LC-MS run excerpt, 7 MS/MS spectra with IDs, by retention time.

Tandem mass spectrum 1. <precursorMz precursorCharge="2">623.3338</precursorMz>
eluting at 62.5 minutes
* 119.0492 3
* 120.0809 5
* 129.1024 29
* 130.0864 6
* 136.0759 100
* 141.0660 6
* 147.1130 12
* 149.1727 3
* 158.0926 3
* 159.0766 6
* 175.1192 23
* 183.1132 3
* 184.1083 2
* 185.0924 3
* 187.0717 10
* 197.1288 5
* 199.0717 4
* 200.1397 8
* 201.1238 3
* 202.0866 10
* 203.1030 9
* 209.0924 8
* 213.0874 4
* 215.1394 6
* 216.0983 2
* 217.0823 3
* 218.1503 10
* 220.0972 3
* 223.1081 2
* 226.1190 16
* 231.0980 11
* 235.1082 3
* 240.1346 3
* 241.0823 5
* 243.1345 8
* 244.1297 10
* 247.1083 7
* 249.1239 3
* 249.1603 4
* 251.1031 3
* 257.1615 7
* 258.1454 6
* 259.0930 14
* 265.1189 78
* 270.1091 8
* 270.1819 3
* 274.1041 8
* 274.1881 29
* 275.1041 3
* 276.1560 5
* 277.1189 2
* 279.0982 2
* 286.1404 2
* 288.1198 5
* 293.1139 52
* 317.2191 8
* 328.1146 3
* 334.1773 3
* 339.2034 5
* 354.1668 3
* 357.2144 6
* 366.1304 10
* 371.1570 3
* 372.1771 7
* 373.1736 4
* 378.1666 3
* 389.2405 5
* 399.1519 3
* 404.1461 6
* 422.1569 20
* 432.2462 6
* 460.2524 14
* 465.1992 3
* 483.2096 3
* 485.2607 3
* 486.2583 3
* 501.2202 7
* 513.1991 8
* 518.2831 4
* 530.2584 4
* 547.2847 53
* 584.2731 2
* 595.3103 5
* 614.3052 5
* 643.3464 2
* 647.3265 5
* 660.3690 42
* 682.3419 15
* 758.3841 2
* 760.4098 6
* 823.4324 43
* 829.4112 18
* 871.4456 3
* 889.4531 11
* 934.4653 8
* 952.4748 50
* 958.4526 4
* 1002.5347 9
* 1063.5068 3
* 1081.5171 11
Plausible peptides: {"DKIEIEEIEK": "90%"}
Error: +2.4 ppm | Neutral mass: 1244.653 Da
Peak assignments: y1-H2O+ at 129.1024, y1-NH3+ at 130.0864, y1+ at 147.1130, b2-H2O+ at 226.1190, b2+ at 244.1297, y2-H2O+ at 258.1454, y2+ at 276.1560, b3-H2O+ at 339.2034, b3+ at 357.2144, y3+ at 389.2405, b4+ at 486.2583, y4+ at 518.2831, y5+ at 647.3265, y6+ at 760.4098, y7-H2O+ at 871.4456, y7+ at 889.4531, y8+ at 1002.5347
Looks chimeric with: ADTEFSYDVAK, 2+, precursor 623.29. Ions: b2+ at 187.0717, y2+ at 218.1503, b3+ at 288.1198, y3+ at 317.2191, y4+ at 432.2462, y5+ at 595.3103, y6+ at 682.3419, y7+ at 829.4112, y8+ at 958.4526

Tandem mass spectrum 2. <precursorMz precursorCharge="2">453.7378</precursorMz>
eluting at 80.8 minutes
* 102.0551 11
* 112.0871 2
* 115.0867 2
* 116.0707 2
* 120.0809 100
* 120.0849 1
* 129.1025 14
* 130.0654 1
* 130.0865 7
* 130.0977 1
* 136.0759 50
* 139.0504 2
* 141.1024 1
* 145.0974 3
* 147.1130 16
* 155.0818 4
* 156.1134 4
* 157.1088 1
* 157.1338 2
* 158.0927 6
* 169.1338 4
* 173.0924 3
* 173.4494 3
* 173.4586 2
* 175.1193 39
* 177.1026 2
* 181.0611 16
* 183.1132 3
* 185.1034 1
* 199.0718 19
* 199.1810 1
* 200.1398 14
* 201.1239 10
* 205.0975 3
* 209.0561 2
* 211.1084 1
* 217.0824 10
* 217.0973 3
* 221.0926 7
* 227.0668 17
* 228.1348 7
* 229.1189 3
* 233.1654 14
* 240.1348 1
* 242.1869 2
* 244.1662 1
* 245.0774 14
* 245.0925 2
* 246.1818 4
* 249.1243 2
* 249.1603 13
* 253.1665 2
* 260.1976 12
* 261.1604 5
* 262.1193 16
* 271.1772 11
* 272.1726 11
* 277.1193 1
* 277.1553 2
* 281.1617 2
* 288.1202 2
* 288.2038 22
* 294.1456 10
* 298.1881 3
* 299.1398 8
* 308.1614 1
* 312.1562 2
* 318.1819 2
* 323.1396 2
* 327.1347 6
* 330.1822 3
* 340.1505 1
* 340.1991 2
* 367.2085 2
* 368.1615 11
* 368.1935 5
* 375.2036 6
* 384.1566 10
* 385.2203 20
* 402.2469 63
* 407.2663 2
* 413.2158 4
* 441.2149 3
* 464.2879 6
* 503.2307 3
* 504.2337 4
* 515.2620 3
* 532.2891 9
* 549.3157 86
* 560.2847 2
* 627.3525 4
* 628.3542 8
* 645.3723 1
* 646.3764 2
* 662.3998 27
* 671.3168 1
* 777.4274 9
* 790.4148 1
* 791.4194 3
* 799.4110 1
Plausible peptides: {"EDLFNIR": "99%"}
Error: +0.4 ppm | Neutral mass: 905.461 Da
Peak assignments: a1+ at 102.0551, imm. R-NH3 at 112.0871, imm. F at 120.0809, y1-H2O+ at 157.1088, y1-NH3+ at 158.0927, y1+ at 175.1193, internal-NI-CO at 200.1398, internal-DL-CO at 201.1239, a2+ at 217.0824, b2-H2O+ at 227.0668, internal-NI at 228.1348, internal-DL at 229.1189, internal-LF-CO at 233.1654, b2+ at 245.0774, internal-LF at 261.1604, internal-FN at 262.1193, y2-NH3+ at 271.1772, y2+ at 288.2038, b3-H2O+ at 340.1505, internal-LFN at 375.2036, y3-NH3+ at 385.2203, y3+ at 402.2469, y4-NH3+ at 532.2891, y4+ at 549.3157, y5-NH3+ at 645.3723, y5+ at 662.3998, y6+ at 777.4274

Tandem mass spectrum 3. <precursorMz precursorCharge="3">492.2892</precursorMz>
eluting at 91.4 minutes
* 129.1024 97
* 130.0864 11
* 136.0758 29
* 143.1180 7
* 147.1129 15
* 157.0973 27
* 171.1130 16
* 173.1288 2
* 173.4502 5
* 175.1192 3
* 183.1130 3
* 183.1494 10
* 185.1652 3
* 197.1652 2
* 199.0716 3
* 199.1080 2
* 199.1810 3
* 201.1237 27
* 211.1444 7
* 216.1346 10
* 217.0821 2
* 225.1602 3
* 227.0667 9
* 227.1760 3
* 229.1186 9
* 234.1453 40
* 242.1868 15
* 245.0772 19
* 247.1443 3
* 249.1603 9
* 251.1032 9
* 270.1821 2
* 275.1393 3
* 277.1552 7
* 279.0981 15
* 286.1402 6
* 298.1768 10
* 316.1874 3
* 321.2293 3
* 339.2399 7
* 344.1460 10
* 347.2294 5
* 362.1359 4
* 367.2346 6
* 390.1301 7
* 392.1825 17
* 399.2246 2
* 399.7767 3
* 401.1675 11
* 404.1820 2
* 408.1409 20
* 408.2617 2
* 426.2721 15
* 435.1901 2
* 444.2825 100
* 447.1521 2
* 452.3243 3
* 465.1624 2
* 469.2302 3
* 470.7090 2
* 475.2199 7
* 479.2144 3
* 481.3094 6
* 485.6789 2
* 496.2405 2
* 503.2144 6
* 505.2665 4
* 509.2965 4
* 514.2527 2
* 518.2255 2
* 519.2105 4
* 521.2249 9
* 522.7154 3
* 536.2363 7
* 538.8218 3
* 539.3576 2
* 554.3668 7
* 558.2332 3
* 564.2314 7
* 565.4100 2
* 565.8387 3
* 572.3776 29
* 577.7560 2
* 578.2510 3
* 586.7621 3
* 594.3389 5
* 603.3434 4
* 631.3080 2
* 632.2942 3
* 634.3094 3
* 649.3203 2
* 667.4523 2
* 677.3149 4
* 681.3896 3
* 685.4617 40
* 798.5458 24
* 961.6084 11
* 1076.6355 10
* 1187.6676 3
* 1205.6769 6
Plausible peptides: {"IGVEDYILKPISK": "99%"}
Error: +1.0 ppm | Neutral mass: 1473.846 Da
Peak assignments: y1-H2O+ at 129.1024, y1-NH3+ at 130.0864, imm. Y at 136.0758, a2+ at 143.1180, y1+ at 147.1129, internal-GV at 157.0973, b2+ at 171.1130, internal-IS-CO at 173.1288, internal-IS-H2O at 183.1130, internal-PI-CO at 183.1494, internal-IL-CO at 199.1810, internal-IS at 201.1237, internal-PI at 211.1444, y2-H2O+ at 216.1346, internal-ED-CO at 217.0821, internal-ED-H2O at 227.0667, internal-IL at 227.1760, internal-VE at 229.1186, y2+ at 234.1453, a3+ at 242.1868, internal-ED at 245.0772, internal-YI-CO at 249.1603, internal-DY-CO at 251.1032, b3+ at 270.1821, internal-YI at 277.1552, internal-DY at 279.0981, internal-GVE at 286.1402, internal-PIS at 298.1768, internal-LKP at 339.2399, internal-VED at 344.1460, y3+ at 347.2294, internal-EDY-H2O at 390.1301, internal-DYI at 392.1825, b4+ at 399.2246, y7++ at 399.7767, internal-GVED at 401.1675, internal-EDY at 408.1409, y4-H2O+ at 426.2721, y4+ at 444.2825, internal-ILKP at 452.3243, y8++ at 481.3094, b5-H2O+ at 496.2405, internal-DYIL at 505.2665, b5+ at 514.2527, internal-EDYI at 521.2249, y9++ at 538.8218, y5-H2O+ at 554.3668, y5+ at 572.3776, y10-H2O++ at 594.3389, y10++ at 603.3434, a6+ at 649.3203, y6-H2O+ at 667.4523, b6+ at 677.3149, y12++ at 681.3896, y6+ at 685.4617, y7+ at 798.5458, y8+ at 961.6084, y9+ at 1076.6355, y10-H2O+ at 1187.6676, y10+ at 1205.6769

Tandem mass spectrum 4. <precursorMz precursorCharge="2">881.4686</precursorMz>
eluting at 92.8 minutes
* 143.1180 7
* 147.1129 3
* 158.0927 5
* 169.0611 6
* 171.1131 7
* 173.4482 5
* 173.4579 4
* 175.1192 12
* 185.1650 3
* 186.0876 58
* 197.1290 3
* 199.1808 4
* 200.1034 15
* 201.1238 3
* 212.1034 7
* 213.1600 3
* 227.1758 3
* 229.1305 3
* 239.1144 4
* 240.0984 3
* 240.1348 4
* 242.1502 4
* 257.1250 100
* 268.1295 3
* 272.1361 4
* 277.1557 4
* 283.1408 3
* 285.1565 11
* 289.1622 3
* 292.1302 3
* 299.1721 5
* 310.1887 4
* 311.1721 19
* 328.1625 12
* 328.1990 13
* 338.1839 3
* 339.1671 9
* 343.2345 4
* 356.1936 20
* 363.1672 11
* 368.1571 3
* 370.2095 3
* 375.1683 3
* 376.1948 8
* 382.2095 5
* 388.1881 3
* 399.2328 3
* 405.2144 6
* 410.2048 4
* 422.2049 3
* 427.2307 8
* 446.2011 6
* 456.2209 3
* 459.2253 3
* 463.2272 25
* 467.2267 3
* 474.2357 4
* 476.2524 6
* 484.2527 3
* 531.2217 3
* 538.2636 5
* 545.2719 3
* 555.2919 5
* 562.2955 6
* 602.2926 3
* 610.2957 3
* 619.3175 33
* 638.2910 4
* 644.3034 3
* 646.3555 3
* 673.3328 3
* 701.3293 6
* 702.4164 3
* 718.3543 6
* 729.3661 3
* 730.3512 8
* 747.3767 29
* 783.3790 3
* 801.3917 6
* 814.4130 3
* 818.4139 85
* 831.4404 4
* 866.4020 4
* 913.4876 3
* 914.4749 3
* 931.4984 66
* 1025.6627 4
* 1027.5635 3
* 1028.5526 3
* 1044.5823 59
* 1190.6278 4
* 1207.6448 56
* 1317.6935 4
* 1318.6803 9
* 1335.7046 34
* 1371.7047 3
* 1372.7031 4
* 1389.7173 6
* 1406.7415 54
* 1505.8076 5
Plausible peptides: {"ANAVAQYLIAQGVSSNR": "99%"}
Error: +3.2 ppm | Neutral mass: 1760.923 Da
Peak assignments: internal-AV-CO at 143.1180, a2+ at 158.0927, b2-NH3+ at 169.0611, internal-AV at 171.1131, y1+ at 175.1192, b2+ at 186.0876, internal-LI-CO at 199.1808, internal-AQ at 200.1034, internal-LI at 227.1758, a3+ at 229.1305, b3-H2O+ at 239.1144, b3-NH3+ at 240.0984, internal-AVA at 242.1502, b3+ at 257.1250, y2-NH3+ at 272.1361, internal-YL at 277.1557, internal-NAV at 285.1565, y2+ at 289.1622, internal-QY at 292.1302, internal-VAQ at 299.1721, a4+ at 328.1990, b4-H2O+ at 338.1839, b4-NH3+ at 339.1671, b4+ at 356.1936, internal-AQY at 363.1672, internal-AVAQ at 370.2095, y3+ at 376.1948, a5+ at 399.2328, internal-QYL at 405.2144, b5-NH3+ at 410.2048, b5+ at 427.2307, y4-NH3+ at 446.2011, y4+ at 463.2272, internal-AQYL at 476.2524, b6-NH3+ at 538.2636, y5-NH3+ at 545.2719, b6+ at 555.2919, y5+ at 562.2955, y6-NH3+ at 602.2926, y6+ at 619.3175, b7-NH3+ at 701.3293, b7+ at 718.3543, y7-H2O+ at 729.3661, y7-NH3+ at 730.3512, y7+ at 747.3767, y8-NH3+ at 801.3917, b8-NH3+ at 814.4130, y8+ at 818.4139, b8+ at 831.4404, y9-H2O+ at 913.4876, y9-NH3+ at 914.4749, y9+ at 931.4984, y10-NH3+ at 1027.5635, y10+ at 1044.5823, y11-NH3+ at 1190.6278, y11+ at 1207.6448, y12-H2O+ at 1317.6935, y12-NH3+ at 1318.6803, y12+ at 1335.7046, y13-NH3+ at 1389.7173, y13+ at 1406.7415, y14+ at 1505.8076

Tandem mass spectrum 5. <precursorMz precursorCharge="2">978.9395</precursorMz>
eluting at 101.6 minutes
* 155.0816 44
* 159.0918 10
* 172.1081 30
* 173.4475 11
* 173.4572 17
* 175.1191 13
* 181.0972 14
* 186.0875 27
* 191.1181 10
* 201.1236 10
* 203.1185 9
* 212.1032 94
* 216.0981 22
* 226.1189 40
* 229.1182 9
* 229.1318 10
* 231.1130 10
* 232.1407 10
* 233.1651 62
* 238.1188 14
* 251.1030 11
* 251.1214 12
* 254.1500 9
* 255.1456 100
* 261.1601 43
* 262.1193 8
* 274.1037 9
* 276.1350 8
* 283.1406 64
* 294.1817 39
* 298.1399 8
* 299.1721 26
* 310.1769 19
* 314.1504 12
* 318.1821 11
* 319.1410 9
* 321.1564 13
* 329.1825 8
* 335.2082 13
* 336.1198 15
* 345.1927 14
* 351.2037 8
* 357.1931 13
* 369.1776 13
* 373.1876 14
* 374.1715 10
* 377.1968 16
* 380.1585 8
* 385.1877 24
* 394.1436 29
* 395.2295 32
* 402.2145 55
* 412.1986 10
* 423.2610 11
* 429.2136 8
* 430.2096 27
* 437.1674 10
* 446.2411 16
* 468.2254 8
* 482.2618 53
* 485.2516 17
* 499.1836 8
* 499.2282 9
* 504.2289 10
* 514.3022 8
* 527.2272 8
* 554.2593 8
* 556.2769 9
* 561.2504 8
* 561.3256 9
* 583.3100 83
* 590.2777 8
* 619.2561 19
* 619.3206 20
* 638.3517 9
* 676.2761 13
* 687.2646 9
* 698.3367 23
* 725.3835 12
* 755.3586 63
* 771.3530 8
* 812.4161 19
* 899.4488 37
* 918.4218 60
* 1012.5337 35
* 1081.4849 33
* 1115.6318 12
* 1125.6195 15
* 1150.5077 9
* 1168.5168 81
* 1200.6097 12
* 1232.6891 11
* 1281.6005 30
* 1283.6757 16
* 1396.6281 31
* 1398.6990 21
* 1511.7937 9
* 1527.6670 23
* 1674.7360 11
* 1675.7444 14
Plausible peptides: {"GPGAFMDISYYGDTSTFK": "99%"}
Error: +1.7 ppm | Neutral mass: 1955.864 Da
Peak assignments: b2+ at 155.0816, b3+ at 212.1032, internal-PGA at 226.1189, a4+ at 255.1456, internal-GDT at 274.1037, internal-GAF at 276.1350, b4+ at 283.1406, y2+ at 294.1817, internal-YGD at 336.1198, internal-PGAF at 373.1876, internal-FMD at 394.1436, y3+ at 395.2295, a5+ at 402.2145, b5-H2O+ at 412.1986, b5+ at 430.2096, internal-YGDT at 437.1674, y4+ at 482.2618, internal-YYGD at 499.1836, internal-PGAFM at 504.2289, b6+ at 561.2504, y5+ at 583.3100, internal-PGAFMD at 619.2561, b7+ at 676.2761, y6+ at 698.3367, y7+ at 755.3586, b8-H2O+ at 771.3530, y8+ at 918.4218, y9+ at 1081.4849, y10-H2O+ at 1150.5077, y10+ at 1168.5168, y11+ at 1281.6005, y12+ at 1396.6281, y13+ at 1527.6670, y14+ at 1674.7360, y14+ isotope at 1675.7444

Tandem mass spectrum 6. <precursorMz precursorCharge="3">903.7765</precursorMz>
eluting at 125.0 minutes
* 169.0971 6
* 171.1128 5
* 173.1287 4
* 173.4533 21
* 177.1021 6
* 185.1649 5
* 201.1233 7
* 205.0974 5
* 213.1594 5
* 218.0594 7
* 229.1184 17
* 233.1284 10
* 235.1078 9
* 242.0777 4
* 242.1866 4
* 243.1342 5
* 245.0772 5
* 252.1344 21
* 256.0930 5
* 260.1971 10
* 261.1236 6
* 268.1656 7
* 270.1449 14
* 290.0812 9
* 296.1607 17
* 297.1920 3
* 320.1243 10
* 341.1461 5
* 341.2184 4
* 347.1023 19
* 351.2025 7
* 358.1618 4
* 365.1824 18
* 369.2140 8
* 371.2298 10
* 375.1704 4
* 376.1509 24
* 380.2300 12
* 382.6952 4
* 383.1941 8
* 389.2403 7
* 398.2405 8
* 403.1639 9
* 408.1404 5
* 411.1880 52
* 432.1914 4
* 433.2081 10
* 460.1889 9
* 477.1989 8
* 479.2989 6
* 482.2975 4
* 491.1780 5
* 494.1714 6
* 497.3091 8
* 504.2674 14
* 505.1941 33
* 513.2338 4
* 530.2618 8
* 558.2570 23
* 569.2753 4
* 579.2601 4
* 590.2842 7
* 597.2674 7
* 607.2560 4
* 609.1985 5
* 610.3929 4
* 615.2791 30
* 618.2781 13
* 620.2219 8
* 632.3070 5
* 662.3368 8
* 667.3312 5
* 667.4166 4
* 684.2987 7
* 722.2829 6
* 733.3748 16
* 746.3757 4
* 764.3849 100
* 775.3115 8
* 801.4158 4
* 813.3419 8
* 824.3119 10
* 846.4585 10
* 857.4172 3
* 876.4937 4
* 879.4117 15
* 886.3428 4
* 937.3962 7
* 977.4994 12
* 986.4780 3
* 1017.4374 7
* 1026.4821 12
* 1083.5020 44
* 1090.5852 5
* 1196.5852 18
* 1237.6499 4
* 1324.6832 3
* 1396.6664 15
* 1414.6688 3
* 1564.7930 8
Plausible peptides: {"(-17.03)-QALDFGC(+57.02)EIKPATVLGFDPYDEIK": "99%"}
Error: +1.2 ppm | Neutral mass: 2708.308 Da
Peak assignments: internal-PA at 169.0971, internal-LG at 171.1128, internal-TV-CO at 173.1287, internal-FG-CO at 177.1021, internal-VL-CO at 185.1649, internal-TV at 201.1233, internal-FG at 205.0974, internal-VL at 213.1594, internal-GC(+57.02) at 218.0594, internal-LD at 229.1184, internal-PY-CO at 233.1284, y2-H2O+ at 242.1866, internal-EI at 243.1342, internal-DE at 245.0772, internal-PAT-H2O at 252.1344, y2+ at 260.1971, internal-PY at 261.1236, a3+ at 268.1656, internal-PAT at 270.1449, internal-C(+57.02)E at 290.0812, b3+ at 296.1607, internal-KPA at 297.1920, internal-DFG at 320.1243, internal-GC(+57.02)E at 347.1023, internal-DEI at 358.1618, internal-PATV at 369.2140, y3-H2O+ at 371.2298, internal-DPY at 376.1509, y6++ at 382.6952, a4+ at 383.1941, y3+ at 389.2403, internal-KPAT at 398.2405, internal-C(+57.02)EI at 403.1639, internal-YDE at 408.1404, b4+ at 411.1880, internal-LDFG at 433.2081, internal-GC(+57.02)EI at 460.1889, internal-PATVL at 482.2975, internal-DPYD at 491.1780, internal-FGC(+57.02)E at 494.1714, y4+ at 504.2674, internal-PYDE at 505.1941, a5+ at 530.2618, b5+ at 558.2570, y10-NH3++ at 590.2842, b6-H2O+ at 597.2674, b6+ at 615.2791, internal-PYDEI at 618.2781, y5+ at 667.3312, y6-H2O+ at 746.3757, y6+ at 764.3849, b7+ at 775.3115, y7+ at 879.4117, b8-H2O+ at 886.3428, b9+ at 1017.4374, y8+ at 1026.4821, y9+ at 1083.5020, y10+ at 1196.5852, b13-H2O+ at 1396.6664, b13+ at 1414.6688, y14+ at 1564.7930

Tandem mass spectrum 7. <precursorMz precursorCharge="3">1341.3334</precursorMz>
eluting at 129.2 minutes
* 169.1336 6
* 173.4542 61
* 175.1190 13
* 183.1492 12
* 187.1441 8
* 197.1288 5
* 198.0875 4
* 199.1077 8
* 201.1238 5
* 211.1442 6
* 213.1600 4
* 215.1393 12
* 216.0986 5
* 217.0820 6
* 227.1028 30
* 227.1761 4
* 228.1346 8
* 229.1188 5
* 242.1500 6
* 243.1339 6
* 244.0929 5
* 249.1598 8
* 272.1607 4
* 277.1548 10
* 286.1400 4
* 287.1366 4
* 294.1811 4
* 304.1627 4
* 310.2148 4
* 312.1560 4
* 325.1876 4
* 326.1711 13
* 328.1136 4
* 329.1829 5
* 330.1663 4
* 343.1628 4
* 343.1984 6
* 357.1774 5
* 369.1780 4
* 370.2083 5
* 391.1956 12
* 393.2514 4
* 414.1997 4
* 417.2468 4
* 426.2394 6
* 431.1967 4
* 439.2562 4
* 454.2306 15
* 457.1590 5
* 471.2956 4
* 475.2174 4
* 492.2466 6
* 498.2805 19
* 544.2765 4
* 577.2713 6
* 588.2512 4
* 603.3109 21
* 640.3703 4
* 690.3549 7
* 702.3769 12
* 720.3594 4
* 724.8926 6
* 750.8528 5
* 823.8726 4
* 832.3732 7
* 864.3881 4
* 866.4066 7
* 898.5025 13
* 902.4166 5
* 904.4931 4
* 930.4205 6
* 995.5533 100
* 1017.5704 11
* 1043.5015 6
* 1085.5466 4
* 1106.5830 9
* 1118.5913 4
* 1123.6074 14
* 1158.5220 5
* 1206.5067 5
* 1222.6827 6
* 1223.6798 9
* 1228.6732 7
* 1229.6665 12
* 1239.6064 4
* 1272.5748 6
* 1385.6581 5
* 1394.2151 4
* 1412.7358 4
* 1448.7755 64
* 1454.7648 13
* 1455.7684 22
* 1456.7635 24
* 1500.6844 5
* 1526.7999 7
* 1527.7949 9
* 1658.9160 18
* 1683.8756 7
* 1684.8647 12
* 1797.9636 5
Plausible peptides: {"TLGNC(+57.02)FVHIDDIDYIIEEDTPIPEVQPPVVGEIER": "99%"}
Error: +2.9 ppm | Neutral mass: 4020.978 Da
Peak assignments: y1+ at 175.1190, a2+ at 187.1441, b2-H2O+ at 197.1288, b2+ at 215.1393, b3+ at 272.1607, internal-VGE at 286.1400, y2-NH3+ at 287.1366, internal-PPV at 294.1811, y2+ at 304.1627, internal-VQP at 325.1876, internal-PEV at 326.1711, internal-EVQ at 357.1774, b4-NH3+ at 369.1780, internal-PPVV at 393.2514, y3+ at 417.2468, internal-IPEV at 439.2562, internal-PEVQ at 454.2306, y9++ at 498.2805, y5+ at 603.3109, y6+ at 702.3769, y13++ at 724.8926, b13++ at 750.8528, b14++ at 832.3732, y8+ at 898.5025, y9+ at 995.5533, y10-NH3+ at 1106.5830, y10+ at 1123.6074, y11+ at 1222.6827, y11+ isotope at 1223.6798, b11+ at 1272.5748, b12+ at 1385.6581, y13+ at 1448.7755, b13+ at 1500.6844, y15+ at 1658.9160

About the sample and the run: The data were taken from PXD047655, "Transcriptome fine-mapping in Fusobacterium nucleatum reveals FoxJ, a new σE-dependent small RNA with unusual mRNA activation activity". Sample from Fusobacterium nucleatum subsp. nucleatum ATCC 23726. Experimental condition: strain: ATCC 23726; material: cells; genome: NZ_CP028109.1. Peptides were produced with trypsin as the protease. Instrument: Orbitrap Fusion, HCD.